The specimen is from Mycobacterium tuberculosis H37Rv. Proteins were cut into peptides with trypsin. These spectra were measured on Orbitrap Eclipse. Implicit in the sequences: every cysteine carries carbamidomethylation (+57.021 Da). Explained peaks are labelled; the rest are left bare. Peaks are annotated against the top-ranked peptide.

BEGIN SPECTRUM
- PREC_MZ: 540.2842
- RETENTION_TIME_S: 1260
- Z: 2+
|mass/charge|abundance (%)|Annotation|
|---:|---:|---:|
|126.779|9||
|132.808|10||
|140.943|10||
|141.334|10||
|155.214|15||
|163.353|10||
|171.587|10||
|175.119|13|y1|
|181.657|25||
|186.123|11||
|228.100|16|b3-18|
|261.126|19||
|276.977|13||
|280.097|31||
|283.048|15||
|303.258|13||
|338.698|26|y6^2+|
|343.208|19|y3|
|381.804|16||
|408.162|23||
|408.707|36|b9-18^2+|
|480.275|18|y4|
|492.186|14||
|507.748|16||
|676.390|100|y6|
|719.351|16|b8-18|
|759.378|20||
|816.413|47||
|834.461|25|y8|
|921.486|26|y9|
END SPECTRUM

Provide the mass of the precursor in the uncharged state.
It comes to 1078.554 Da, via (m/z − 1.00728) × 2.

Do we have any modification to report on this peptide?
No modifications to list.

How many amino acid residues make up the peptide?
Peptide length = 11 residues.

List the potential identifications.
ASSSAPVHPAR (99%)

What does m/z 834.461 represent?
The ion y8 gives the peak at m/z 834.461; it corresponds to the last 8 residues (SAPVHPAR), charge 1+.